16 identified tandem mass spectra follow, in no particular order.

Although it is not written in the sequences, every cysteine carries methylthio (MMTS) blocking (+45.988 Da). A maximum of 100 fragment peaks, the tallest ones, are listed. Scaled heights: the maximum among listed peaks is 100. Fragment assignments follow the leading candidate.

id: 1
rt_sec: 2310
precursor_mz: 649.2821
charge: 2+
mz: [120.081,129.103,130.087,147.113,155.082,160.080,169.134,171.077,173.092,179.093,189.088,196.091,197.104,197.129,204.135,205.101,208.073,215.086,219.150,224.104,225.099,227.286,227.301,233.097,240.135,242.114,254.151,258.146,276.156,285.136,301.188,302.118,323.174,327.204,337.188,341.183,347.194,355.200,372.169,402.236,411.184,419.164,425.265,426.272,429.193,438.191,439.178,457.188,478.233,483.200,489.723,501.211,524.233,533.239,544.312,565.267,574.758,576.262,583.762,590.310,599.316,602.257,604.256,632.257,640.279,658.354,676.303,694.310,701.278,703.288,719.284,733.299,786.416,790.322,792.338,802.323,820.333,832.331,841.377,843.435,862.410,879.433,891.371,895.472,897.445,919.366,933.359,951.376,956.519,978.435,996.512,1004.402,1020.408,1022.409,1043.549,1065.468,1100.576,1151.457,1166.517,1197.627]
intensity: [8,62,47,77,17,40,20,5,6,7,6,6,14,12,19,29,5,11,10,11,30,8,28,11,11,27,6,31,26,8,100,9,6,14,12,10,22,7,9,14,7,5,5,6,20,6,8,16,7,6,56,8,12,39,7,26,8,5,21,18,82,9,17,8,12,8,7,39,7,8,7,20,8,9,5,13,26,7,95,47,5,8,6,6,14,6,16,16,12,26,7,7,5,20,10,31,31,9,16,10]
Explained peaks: {"y1 +K": 147.113, "y2 +E": 276.156, "y3 +A": 347.194, "y4 +M": 478.233, "y5 +S": 565.267, "y6 +E": 694.310, "y7 +F": 841.377, "y8 +H": 978.435, "y8 2+": 489.723, "y9 +S": 1065.468, "y9 2+": 533.239, "y10 +T": 1166.517, "y10 2+": 583.762, "b2 +MT": 233.097, "b4 +SH": 457.188, "b5 +F": 604.256, "b6 +E": 733.299, "b7 +S": 820.333, "b8 +M": 951.376, "b9 +A": 1022.409, "b10 +E": 1151.457, "y1-H2O": 129.103, "y1-NH3": 130.087, "y2-H2O": 258.146, "y6-H2O": 676.303, "y9-H2O 2+": 524.233, "y10-H2O 2+": 574.758, "b2-H2O": 215.086, "b3-H2O": 302.118, "b4-H2O": 439.178, "b7-H2O": 802.323, "b8-H2O": 933.359, "b9-H2O": 1004.402, "a2": 205.101, "a4": 429.193, "a5": 576.262, "a7": 792.338, "parent-H2O 2+": 640.279, "internal TS-H2O": 171.077, "internal TS": 189.088, "internal SH-CO": 197.104, "internal SH": 225.099, "internal HF": 285.136, "internal SHF": 372.169, "internal ESMA": 419.164, "internal SHFE": 501.211, "imm. F": 120.081}
Peptide call: MTSHFESMAEK [firm, 99%]

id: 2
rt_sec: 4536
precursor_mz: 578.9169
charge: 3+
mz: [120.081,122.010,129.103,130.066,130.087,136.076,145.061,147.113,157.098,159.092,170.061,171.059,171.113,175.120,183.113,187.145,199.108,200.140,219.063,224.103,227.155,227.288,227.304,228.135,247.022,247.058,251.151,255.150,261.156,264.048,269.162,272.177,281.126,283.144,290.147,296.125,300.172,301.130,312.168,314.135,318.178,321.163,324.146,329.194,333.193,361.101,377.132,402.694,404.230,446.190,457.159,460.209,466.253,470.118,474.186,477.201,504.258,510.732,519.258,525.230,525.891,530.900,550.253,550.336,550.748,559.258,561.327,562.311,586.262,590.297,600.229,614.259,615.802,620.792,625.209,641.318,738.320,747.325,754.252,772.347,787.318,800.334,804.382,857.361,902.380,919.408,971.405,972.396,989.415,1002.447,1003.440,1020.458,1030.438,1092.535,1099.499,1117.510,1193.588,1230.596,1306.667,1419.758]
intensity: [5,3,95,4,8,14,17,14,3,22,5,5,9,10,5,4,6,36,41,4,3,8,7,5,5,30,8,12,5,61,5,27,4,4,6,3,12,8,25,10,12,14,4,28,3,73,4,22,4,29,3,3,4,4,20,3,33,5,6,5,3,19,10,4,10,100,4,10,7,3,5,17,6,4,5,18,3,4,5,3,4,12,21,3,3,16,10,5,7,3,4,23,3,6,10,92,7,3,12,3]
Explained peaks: {"y1 +K": 147.113, "y2 +N": 261.156, "y3 +G": 318.178, "y4 +W": 504.258, "y5 +H": 641.318, "y5 2+": 321.163, "y6 +Y": 804.382, "y6 2+": 402.694, "y7 +D": 919.408, "y7 2+": 460.209, "y8 +T": 1020.458, "y8 2+": 510.732, "y9 +P": 1117.510, "y9 2+": 559.258, "y10 +I": 1230.596, "y10 2+": 615.802, "y12 2+ +CN": 747.325, "y13 3+ +P": 530.900, "b2 +GS": 145.061, "y1-H2O": 129.103, "y1-NH3": 130.087, "y7-NH3": 902.380, "y8-H2O": 1002.447, "y9-H2O": 1099.499, "y9-H2O 2+": 550.253, "y9-NH3 2+": 550.748, "y12-H2O 2+": 738.320, "b3-H2O": 224.103, "b6-H2O": 600.229, "internal PTD-H2O": 296.125, "internal PTD": 314.135, "internal PCN": 361.101, "internal CNI": 377.132, "internal PCNI": 474.186, "internal PTDY": 477.201, "internal PTDYH": 614.259, "internal PTDYHW": 800.334, "imm. Y": 136.076, "imm. W": 159.092}
Peptide call: GSPCNIPTDYHWGNK [firm, 99%]

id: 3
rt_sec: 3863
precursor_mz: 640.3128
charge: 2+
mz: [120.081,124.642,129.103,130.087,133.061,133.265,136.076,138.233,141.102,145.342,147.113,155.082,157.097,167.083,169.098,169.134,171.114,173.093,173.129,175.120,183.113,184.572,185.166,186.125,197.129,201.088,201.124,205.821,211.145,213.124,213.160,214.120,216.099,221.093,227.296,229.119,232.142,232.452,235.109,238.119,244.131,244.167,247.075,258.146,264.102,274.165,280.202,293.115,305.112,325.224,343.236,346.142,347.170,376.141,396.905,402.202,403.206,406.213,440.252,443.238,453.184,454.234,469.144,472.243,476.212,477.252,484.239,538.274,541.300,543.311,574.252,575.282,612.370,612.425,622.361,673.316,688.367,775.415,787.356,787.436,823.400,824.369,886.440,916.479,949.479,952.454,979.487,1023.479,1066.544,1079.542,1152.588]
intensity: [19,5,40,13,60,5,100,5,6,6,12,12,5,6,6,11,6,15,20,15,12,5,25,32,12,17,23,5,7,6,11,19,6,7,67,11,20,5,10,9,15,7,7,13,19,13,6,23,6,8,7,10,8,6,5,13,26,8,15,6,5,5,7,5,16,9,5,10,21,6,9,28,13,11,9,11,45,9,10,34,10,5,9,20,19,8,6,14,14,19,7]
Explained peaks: {"y1 +R": 175.120, "y2 +G": 232.142, "y3 +D": 347.170, "y4 +E": 476.212, "y5 +V": 575.282, "y6 +I": 688.367, "y7 +V": 787.436, "y8 +E": 916.479, "y9 +Y": 1079.542, "b2 +EA": 201.088, "b3-H2O": 346.142, "b5-H2O": 574.252, "a2": 173.093, "imm. Y": 136.076}
Peptide call: EAYEVIVEDGR [firm, 99%]

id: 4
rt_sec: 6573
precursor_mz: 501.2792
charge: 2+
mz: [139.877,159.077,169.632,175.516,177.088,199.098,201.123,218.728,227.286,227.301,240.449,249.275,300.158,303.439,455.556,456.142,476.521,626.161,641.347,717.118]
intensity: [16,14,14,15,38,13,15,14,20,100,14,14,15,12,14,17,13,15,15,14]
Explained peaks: {"y2 +SA": 177.088, "b3 +EVA": 300.158, "b6 +LDI": 641.347, "y2-H2O": 159.077, "a2": 201.123}
Peptide call: EVALDILASA [good, 90%]

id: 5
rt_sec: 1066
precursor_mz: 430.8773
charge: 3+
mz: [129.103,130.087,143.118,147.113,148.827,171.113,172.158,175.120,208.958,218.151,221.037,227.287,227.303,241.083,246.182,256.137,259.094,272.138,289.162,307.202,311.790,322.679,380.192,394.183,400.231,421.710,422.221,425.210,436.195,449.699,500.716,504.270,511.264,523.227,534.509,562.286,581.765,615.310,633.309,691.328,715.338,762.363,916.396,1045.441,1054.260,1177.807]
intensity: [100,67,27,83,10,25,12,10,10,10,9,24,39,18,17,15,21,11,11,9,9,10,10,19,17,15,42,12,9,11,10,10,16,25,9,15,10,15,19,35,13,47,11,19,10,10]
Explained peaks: {"y1 +K": 147.113, "y2 +V": 246.182, "y4 +EE": 504.270, "y5 +E": 633.309, "y6 +E": 762.363, "b2 +RD": 272.138, "b3 +K": 400.231, "b6 2+ +EEE": 394.183, "b7 +E": 916.396, "b8 +E": 1045.441, "b8 2+": 523.227, "y1-H2O": 129.103, "y1-NH3": 130.087, "y5-H2O": 615.310, "b4-H2O": 511.264, "b4-H2O 2+": 256.137, "b7-H2O 2+": 449.699, "internal EE-H2O": 241.083, "internal EE": 259.094}
Peptide call: RDKEEEEEVK [firm, 99%]

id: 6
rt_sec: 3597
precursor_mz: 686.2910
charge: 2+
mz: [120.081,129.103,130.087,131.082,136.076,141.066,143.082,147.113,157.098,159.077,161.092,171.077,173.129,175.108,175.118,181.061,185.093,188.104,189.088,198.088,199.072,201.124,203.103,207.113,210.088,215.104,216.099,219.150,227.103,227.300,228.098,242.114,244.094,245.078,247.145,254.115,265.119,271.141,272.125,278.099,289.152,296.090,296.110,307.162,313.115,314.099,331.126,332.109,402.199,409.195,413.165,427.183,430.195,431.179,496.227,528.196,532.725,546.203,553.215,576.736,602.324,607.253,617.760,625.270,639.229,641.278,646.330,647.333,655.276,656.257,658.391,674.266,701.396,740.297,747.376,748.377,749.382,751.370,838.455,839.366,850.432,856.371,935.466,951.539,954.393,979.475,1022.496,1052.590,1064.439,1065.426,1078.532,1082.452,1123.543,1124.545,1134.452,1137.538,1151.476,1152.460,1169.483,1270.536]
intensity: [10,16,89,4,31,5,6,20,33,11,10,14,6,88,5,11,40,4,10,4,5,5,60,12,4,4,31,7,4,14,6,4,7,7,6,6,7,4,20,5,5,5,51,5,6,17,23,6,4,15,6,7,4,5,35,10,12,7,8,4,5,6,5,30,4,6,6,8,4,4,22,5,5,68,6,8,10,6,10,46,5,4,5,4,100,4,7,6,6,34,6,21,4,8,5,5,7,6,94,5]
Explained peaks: {"y1 +K": 147.113, "y2 +C": 296.110, "y3 +I": 409.195, "y4 +S": 496.227, "y5 +E": 625.270, "y6 +D": 740.297, "y7 +V": 839.366, "y8 +D": 954.393, "y9 +Q": 1082.452, "y10 +S": 1169.483, "y11 +T": 1270.536, "b2 +TT": 203.103, "y1-H2O": 129.103, "y1-NH3": 130.087, "y2-H2O": 278.099, "y5-H2O": 607.253, "y9-H2O": 1064.439, "y9-NH3": 1065.426, "y9-H2O 2+": 532.725, "y10-H2O": 1151.476, "y10-NH3": 1152.460, "y10-NH3 2+": 576.736, "b2-H2O": 185.093, "b3-H2O": 272.125, "a2": 175.108, "internal TS-CO": 161.092, "internal TS-H2O": 171.077, "internal SI-CO": 173.129, "internal SQ-CO": 188.104, "internal TS": 189.088, "internal SQ-H2O": 198.088, "internal SI": 201.124, "internal DV": 215.104, "internal SQ": 216.099, "internal QD": 244.094, "internal DE": 245.078, "internal SQD-H2O": 313.115, "internal DES-H2O": 314.099, "internal SQD": 331.126, "internal DES": 332.109, "internal SQDV": 430.195, "internal VDES": 431.179}
Peptide call: TTSQDVDESICK [firm, 99%]

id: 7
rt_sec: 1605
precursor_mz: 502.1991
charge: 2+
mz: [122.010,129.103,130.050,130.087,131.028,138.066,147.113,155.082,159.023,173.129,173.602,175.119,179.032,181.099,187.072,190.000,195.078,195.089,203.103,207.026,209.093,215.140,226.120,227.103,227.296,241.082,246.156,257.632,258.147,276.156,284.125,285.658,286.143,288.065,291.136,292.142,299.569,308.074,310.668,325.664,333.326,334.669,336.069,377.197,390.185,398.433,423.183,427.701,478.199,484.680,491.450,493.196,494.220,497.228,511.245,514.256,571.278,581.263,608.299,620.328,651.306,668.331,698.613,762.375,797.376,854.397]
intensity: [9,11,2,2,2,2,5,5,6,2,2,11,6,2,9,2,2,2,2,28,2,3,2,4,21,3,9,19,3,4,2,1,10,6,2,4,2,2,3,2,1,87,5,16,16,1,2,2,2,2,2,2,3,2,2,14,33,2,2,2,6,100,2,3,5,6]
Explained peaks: {"y1 +R": 175.119, "y2 +A": 246.156, "y3 +M": 377.197, "y4 +H": 514.256, "y4 2+": 257.632, "y5 +G": 571.278, "y5 2+": 286.143, "y6 +P": 668.331, "y6 2+": 334.669, "y7 +E": 797.376, "y8 +G": 854.397, "y8 2+": 427.701, "b2 +CG": 207.026, "b3 +E": 336.069, "y4-NH3": 497.228, "y6-NH3": 651.306, "y7-H2O 2+": 390.185, "a1": 122.010, "a2": 179.032, "a3": 308.074, "parent-H2O 2+": 493.196, "internal PG": 155.082, "internal GE": 187.072, "internal GH": 195.089, "internal EP-H2O": 209.093, "internal EP": 227.103, "internal GEP": 284.125, "internal PGH": 292.142, "internal PGHM": 423.183, "internal PGHMA": 494.220}
Peptide call: CGEPGHMAR [firm, 99%]

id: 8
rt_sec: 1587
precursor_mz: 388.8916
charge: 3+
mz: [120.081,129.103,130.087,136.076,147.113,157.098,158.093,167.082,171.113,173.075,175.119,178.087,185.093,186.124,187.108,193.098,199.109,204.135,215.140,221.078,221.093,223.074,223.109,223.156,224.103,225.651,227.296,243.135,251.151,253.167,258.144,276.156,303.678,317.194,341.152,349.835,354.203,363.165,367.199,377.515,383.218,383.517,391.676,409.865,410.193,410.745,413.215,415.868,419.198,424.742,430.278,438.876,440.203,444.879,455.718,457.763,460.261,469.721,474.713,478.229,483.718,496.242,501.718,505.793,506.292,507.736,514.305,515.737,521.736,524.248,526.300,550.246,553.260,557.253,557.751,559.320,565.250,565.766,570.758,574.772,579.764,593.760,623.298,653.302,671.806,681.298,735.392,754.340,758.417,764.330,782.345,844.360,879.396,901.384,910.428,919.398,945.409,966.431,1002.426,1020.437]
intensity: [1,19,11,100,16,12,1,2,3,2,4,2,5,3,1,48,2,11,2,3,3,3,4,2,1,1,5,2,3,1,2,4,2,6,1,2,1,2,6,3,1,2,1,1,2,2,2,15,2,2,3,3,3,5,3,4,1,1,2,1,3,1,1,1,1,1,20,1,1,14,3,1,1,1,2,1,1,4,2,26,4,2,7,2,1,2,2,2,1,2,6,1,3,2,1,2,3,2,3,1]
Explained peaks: {"y1 +R": 175.119, "y3 +AA": 317.194, "y4 +I": 430.278, "y5 +E": 559.320, "y7 +AQ": 758.417, "y8 2+ +R": 457.763, "y9 2+ +L": 514.305, "b2 +HL": 251.151, "b5 2+ +RAQ": 303.678, "b6 +E": 735.392, "b7 2+ +I": 424.742, "b8 2+ +A": 460.261, "y1-NH3": 158.093, "y9-NH3 2+": 505.793, "a2": 223.156, "parent-NH3 3+": 383.218, "y9-NH3 2+ iso1": 506.292}
Peptide call: HLRAQEIAAR [good, 90%]

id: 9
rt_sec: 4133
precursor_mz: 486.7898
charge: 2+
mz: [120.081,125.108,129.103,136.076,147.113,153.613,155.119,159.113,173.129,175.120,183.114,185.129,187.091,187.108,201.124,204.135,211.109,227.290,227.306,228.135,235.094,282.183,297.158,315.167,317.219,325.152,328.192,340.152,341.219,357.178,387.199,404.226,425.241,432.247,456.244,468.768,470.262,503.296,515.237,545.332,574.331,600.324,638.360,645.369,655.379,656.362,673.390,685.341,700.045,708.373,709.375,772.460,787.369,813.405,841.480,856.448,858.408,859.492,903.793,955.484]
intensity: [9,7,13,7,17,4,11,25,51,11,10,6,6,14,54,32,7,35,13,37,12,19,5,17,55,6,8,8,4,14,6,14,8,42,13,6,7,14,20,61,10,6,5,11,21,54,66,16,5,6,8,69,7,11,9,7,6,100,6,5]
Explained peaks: {"y1 +K": 147.113, "y2 +G": 204.135, "y3 +L": 317.219, "y4 +D": 432.247, "y5 +I": 545.332, "y6 +Q": 673.390, "y7 +V": 772.460, "y8 +S": 859.492, "b2 +LS": 201.124, "b6": 656.362, "y1-H2O": 129.103, "y2-NH3": 187.108, "y6-H2O": 655.379, "y6-H2O 2+": 328.192, "y8-H2O": 841.480, "b2-H2O": 183.114, "b3-H2O": 282.183, "a2": 173.129, "internal VQ": 228.135, "internal SVQ-H2O": 297.158, "internal SVQ": 315.167, "internal VQI": 341.219, "internal QID": 357.178, "internal VQID": 456.244, "internal QIDL": 470.262}
Peptide call: LSVQIDLGK [firm, 99%]

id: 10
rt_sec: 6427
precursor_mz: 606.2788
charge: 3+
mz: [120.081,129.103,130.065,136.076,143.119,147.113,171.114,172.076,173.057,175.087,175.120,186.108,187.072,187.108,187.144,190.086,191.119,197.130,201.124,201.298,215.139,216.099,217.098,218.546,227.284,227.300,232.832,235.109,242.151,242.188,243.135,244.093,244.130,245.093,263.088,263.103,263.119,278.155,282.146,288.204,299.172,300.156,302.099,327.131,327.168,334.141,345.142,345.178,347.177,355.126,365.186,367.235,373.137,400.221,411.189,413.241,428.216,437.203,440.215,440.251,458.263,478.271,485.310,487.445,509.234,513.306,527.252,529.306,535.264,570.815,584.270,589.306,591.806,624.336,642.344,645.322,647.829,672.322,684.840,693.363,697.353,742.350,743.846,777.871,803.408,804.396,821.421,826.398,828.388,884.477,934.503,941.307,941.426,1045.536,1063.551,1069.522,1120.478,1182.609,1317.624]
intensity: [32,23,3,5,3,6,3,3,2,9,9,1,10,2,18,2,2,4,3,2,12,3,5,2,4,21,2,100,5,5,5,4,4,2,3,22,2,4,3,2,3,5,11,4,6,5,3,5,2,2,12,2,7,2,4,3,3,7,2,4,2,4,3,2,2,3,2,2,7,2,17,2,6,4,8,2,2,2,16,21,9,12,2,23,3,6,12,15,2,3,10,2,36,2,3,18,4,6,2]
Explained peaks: {"y1 +R": 175.120, "y2 +I": 288.204, "y3 +C": 437.203, "y4 +F": 584.270, "y5 +L": 697.353, "y6 +E": 826.398, "y7 +D": 941.426, "y8 +K": 1069.522, "y8 2+": 535.264, "y9 +L": 1182.609, "y9 2+": 591.806, "y11 2+ +GE": 684.840, "y12 2+ +D": 742.350, "y13 2+ +A": 777.871, "b2 +DF": 263.103, "b3 +A": 334.141, "b10": 1120.478, "b2-H2O": 245.093, "a2": 235.109, "internal DG": 173.057, "internal AD": 187.072, "internal EL-CO": 215.139, "internal LK": 242.188, "internal EL": 243.135, "internal ADG": 244.093, "internal KD": 244.130, "internal CI": 263.088, "internal GEL-H2O": 282.146, "internal GEL": 300.156, "internal DGE": 302.099, "internal ADGE": 373.137, "imm. F": 120.081}
Peptide call: DFADGELKDELFCIR [firm, 99%]

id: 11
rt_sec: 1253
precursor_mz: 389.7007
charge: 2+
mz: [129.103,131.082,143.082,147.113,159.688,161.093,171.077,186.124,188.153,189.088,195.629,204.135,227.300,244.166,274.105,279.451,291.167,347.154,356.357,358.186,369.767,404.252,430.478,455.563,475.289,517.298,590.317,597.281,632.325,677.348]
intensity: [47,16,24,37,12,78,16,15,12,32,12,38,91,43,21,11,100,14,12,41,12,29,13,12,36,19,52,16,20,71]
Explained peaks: {"y1 +K": 147.113, "y2 +G": 204.135, "y3 +S": 291.167, "y4 +I": 404.252, "y5 +A": 475.289, "y6 +D": 590.317, "y7 +S": 677.348, "b2 +TS": 189.088, "y1-H2O": 129.103, "y2-H2O": 186.124, "b2-H2O": 171.077, "a2": 161.093, "internal SDA": 274.105}
Peptide call: TSDAISGK [firm, 99%]

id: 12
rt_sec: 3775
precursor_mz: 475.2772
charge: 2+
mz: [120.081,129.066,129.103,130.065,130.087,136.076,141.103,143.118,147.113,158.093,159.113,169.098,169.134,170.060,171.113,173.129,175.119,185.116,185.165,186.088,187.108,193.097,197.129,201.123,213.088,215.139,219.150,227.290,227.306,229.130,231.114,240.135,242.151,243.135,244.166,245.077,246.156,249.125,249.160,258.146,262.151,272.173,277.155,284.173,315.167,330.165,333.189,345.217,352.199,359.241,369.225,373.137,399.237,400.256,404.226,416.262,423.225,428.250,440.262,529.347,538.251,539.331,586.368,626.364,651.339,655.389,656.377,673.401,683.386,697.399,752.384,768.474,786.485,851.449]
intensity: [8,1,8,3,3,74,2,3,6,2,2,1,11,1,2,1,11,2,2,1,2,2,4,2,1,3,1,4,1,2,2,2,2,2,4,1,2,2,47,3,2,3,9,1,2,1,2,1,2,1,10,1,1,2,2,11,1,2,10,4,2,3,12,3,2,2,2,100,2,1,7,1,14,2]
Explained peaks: {"y1 +R": 175.119, "y2 +A": 246.156, "y3 +I": 359.241, "y4 +G": 416.262, "y5 +L": 529.347, "y6 +G": 586.368, "y7 +S": 673.401, "y8 +L": 786.485, "b2 +YL": 277.155, "y1-NH3": 158.093, "y2-NH3": 229.130, "y4-NH3": 399.237, "y7-H2O": 655.389, "y7-NH3": 656.377, "y8-H2O": 768.474, "a2": 249.160, "internal GL-CO": 143.118, "internal GL": 171.113, "internal LS-CO": 173.129, "internal LS": 201.123, "internal LSG-H2O": 240.135, "internal GIA": 242.151, "internal LSG": 258.146, "internal SGLG": 315.167, "imm. Y": 136.076}
Peptide call: YLSGLGIAR [firm, 99%]

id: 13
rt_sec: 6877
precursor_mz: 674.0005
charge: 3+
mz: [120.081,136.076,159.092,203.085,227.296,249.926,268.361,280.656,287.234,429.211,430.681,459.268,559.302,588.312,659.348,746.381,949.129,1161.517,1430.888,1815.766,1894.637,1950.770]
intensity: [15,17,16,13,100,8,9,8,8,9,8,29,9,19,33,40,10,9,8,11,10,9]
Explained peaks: {"y4": 459.268, "y5 +E": 588.312, "y6 +A": 659.348, "y7 +S": 746.381, "b2 +MA": 203.085, "b10": 1161.517, "internal LWE": 429.211, "imm. W": 159.092}
Peptide call: MALWEEISSNLSAEGINR [good, 90%]

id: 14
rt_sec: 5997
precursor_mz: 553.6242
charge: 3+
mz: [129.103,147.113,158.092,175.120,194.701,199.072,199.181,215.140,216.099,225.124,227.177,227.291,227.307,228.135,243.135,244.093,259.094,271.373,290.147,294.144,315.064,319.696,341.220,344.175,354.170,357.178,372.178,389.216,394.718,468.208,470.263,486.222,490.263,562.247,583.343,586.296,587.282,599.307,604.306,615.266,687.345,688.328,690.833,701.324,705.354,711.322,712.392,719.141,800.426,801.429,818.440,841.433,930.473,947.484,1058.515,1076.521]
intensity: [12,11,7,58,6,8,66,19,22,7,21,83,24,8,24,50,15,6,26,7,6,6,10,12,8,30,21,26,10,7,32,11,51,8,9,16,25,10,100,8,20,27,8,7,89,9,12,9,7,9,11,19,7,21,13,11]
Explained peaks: {"y1 +R": 175.120, "y2 +D": 290.147, "y3 +V": 389.216, "y4 +T": 490.263, "y5 +N": 604.306, "y6 +T": 705.354, "y7 +L": 818.440, "y8 +E": 947.484, "y9 +E": 1076.521, "b2 +LL": 227.177, "b3 +N": 341.220, "b4 +E": 470.263, "b5 +L": 583.343, "b6 +E": 712.392, "b7 +E": 841.433, "y1-NH3": 158.092, "y5-H2O": 586.296, "y5-NH3": 587.282, "y5-NH3 2+": 294.144, "y6-H2O": 687.345, "y6-NH3": 688.328, "y6-H2O 2+": 344.175, "y7-H2O": 800.426, "y9-H2O": 1058.515, "a2": 199.181, "internal LT": 215.140, "internal TN": 216.099, "internal EL-H2O": 225.124, "internal LN": 228.135, "internal EL": 243.135, "internal NE": 244.093, "internal EE": 259.094, "internal ELE-H2O": 354.170, "internal LNE": 357.178, "internal ELE": 372.178, "internal NELE": 486.222}
Peptide call: LLNELEELTNTVDR [firm, 99%]

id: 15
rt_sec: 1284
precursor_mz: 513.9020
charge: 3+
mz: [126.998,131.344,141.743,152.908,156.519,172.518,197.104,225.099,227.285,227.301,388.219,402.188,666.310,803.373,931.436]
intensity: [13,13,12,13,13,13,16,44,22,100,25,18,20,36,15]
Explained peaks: {"y4": 388.219, "y6 +YD": 666.310, "y7 +H": 803.373, "y7 2+": 402.188, "y8 +Q": 931.436, "b2 +SH": 225.099, "a2": 197.104}
Peptide call: SHGGGGGVQHYDSGPK [good, 90%]

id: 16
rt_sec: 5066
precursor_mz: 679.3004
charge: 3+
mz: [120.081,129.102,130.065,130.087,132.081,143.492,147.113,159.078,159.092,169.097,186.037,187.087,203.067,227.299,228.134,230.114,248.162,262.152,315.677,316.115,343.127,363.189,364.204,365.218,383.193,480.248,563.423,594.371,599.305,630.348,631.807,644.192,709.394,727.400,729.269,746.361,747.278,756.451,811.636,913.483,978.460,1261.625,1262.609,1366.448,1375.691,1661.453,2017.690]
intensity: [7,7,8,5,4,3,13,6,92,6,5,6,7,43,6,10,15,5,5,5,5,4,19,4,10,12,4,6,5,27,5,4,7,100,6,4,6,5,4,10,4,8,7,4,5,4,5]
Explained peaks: {"y1 +K": 147.113, "y2 +T": 248.162, "y3 +D": 363.189, "y6 +PAV": 630.348, "y6 2+": 315.677, "y7 +P": 727.400, "y7 2+": 364.204, "y8 +W": 913.483, "b2 +SD": 203.067, "b8": 747.278, "y1-H2O": 129.102, "y1-NH3": 130.087, "y7-H2O": 709.394, "b4-H2O": 343.127, "b8-H2O": 729.269, "internal SA": 159.078, "internal PA": 169.097, "internal SAA": 230.114, "internal AED": 316.115, "internal PPAV": 365.218, "internal PAVD": 383.193, "internal PPAVD": 480.248, "imm. W": 159.092}
Peptide call: SDSAAEDAASSMWPPAVDTK [good, 90%]

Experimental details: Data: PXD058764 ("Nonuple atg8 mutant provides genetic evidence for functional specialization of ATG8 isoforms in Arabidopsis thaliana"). Derived from Arabidopsis thaliana. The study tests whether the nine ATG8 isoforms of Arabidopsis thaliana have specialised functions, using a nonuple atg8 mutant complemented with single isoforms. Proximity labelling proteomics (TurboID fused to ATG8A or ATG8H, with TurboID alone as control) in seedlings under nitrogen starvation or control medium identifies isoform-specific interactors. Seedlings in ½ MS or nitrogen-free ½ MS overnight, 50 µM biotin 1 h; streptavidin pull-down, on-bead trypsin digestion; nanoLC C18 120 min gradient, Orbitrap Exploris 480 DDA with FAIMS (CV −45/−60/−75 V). Recorded for this sample: strain: Col-0; material: seedlings, 7-day-old; extract: streptavidin pull-down of biotinylated proteins, on-bead trypsin digest. The peptides result from digestion with trypsin. Fragmentation by HCD; spectra measured on Orbitrap Exploris 480.